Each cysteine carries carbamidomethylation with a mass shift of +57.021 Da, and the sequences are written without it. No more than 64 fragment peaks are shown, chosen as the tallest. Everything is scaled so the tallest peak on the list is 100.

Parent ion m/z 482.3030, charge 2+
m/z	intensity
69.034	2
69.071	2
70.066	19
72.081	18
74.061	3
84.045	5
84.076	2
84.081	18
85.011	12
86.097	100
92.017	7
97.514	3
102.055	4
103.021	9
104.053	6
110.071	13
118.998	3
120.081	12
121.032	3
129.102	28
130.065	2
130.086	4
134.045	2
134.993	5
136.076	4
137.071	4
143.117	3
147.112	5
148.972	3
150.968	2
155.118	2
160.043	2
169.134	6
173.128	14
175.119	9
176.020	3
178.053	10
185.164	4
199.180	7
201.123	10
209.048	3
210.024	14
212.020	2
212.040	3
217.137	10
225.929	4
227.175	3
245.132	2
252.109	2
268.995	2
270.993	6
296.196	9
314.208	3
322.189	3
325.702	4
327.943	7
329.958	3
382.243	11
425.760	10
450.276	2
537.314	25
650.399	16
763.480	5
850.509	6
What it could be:
1. LSLISKFR - moderate
2. LSLLSKFR - very low
What each peak is (best match): y(1)+ 175.119, y(2)+ 322.189, y(3)+ 450.276, y(4)+ 537.314, y(5)+ 650.399, y(5)++ 325.702, y(6)+ 763.480, y(6)++ 382.243, y(7)+ 850.509, y(7)++ 425.760, b(2)+ 201.123, b(3)+ 314.208, b(3)-H2O+ 296.196, a(2)+ 173.128, internal-LI-CO 199.180, internal-LI 227.175, imm K-NH3 84.081, imm L/I 86.097, imm F 120.081

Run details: Species listed for the study: Homo sapiens and Mus musculus. Protease used: trypsin. These spectra were measured on Q Exactive.